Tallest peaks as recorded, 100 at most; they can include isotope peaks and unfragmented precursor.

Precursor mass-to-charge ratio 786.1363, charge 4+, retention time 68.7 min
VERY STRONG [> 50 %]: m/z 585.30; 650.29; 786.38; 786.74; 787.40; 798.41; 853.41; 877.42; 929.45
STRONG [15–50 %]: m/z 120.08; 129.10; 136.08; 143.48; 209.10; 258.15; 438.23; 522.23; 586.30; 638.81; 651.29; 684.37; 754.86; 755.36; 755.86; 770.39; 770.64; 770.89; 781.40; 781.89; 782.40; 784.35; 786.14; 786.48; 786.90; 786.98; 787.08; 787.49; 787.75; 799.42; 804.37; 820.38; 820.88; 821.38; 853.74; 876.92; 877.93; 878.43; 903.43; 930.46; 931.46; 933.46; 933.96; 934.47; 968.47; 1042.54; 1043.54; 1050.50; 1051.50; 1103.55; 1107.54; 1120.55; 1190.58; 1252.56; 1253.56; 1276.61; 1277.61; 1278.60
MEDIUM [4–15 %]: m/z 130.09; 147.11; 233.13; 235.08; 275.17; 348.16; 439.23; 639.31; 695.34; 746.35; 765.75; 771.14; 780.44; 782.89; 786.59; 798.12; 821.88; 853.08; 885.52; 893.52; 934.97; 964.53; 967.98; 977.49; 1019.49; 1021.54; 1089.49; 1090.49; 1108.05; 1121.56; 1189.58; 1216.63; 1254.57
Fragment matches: y1+ +K at 147.11, y2+ +Q at 275.17, y3+ +Y at 438.23, y4+ +F at 585.30, y5+ +V at 684.37, y6+ +N at 798.41, y7+ +M at 929.45, y8+ +L at 1042.54, y9+ +M[+15.9949] at 1189.58, y10+ +S at 1276.61, y10++ at 638.81, y11++ +I at 695.34, b2+ +HA at 209.10, b5+ +PTD at 522.23, b6+ +Q at 650.29, b8+ +PG at 804.37, b9+ +V at 903.43, b11+ +DA at 1089.49, b12+ +Y at 1252.56, b14++ +KQ at 754.86, b15++ +M at 820.38, b16++ +L at 876.92, b17++ +I at 933.46, b19++ +SM[+15.9949] at 1050.50, b23+++ at 853.08, y1-H2O+ at 129.10, y1-NH3+ at 130.09, y2-NH3+ at 258.15, y6-NH3+ at 781.40, b14-NH3++ at 746.35, b18-H2O++ at 967.98, b18-NH3++ at 968.47, precursor++++ at 786.14, internal SM[+15.9949] at 235.08, internal ISM[+15.9949] at 348.16, immonium F at 120.08, immonium Y at 136.08, y3+ 13C at 439.23, y4+ 13C at 586.30, y10++ 13C at 639.31, b6+ 13C at 651.29, b14++ 13C at 755.36, b14++ 13C2 at 755.86, y6-NH3+ 13C at 782.40, precursor++++ 13C at 786.38, y6+ 13C at 799.42, b15++ 13C at 820.88, b15++ 13C2 at 821.38, b15++ 13C3 at 821.88, b16++ 13C at 877.42, b16++ 13C2 at 877.93, b16++ 13C3 at 878.43, y7+ 13C at 930.46, y7+ 13C2 at 931.46, b17++ 13C at 933.96, b17++ 13C2 at 934.47, b17++ 13C3 at 934.97, y8+ 13C at 1043.54, b11+ 13C at 1090.49, y9+ 13C at 1190.58, b12+ 13C at 1253.56, b12+ 13C2 at 1254.57, y10+ 13C at 1277.61, y10+ 13C2 at 1278.60
Plausible peptides:
#1 HAPTDQPGVDAYKQMLISM[+15.9949]LMNVFYQK | 0.99
Monoisotopic mass: 3140.5133 Da
Precursor error: +0.9 ppm
Share of listed intensity explained: 68%
Bond coverage: 20 of 26
Taxon: Caenorhabditis elegans
Order taken from the database: H1-A2, P3-D5, P7-G8, D10-A11, K13-Q14

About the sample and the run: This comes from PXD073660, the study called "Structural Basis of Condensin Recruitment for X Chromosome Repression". Source organism: Caenorhabditis elegans. Conditions of this sample: treatment: BS3 cross-linking; dose: 0.5 mM BS3; extract: in-gel trypsin digest of cross-linked bands. Digestion was done with trypsin. For these measurements the instrument was Orbitrap Ascend.